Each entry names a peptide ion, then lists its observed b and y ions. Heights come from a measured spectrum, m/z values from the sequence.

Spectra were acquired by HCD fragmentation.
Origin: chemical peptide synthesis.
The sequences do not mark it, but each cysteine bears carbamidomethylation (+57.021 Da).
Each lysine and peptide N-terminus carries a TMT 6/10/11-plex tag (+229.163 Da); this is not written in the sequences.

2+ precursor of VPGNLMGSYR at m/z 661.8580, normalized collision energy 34
[175.119,11.0] y1
[329.239,87.0] b1
[338.182,2.0] y2
[482.236,3.0] y4
[497.742,4.0] y9(2+)
[597.356,6.0] b4
[613.276,4.0] y5
[710.440,7.0] b5
[726.360,2.0] y6
[841.480,4.0] b6
[897.425,3.0] y8
[898.502,2.0] b7
[985.534,4.0] b8
[994.477,100.0] y9
[1148.597,2.0] b9

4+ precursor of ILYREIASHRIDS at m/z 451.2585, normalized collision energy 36
[106.050,14.0] y1
[221.077,9.0] y2
[314.164,24.0] y5(2+)
[343.254,40.0] b1
[357.680,6.0] y6(2+)
[388.255,23.0] b4(2+)
[393.199,4.0] y7(2+)
[452.776,100.0] b5(2+)
[456.338,27.0] b2
[509.318,60.0] b6(2+)
[544.837,47.0] b7(2+)
[566.328,34.0] b12(3+)
[588.353,41.0] b8(2+)
[619.402,5.0] b3
[627.321,31.0] y5
[656.882,11.0] b9(2+)
[673.844,3.0] y11(2+)
[714.353,21.0] y6
[730.386,12.0] y12(2+)
[785.390,5.0] y7

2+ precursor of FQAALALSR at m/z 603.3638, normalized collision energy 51
[175.119,73.0] y1
[262.151,17.0] y2
[375.235,7.0] y3
[377.239,50.0] b1
[446.272,9.0] y4
[505.297,84.0] b2
[559.356,3.0] y5
[576.334,100.0] b3
[630.393,3.0] y6
[647.371,88.0] b4
[701.430,4.0] y7
[760.456,18.0] b5
[829.489,3.0] y8
[831.493,3.0] b6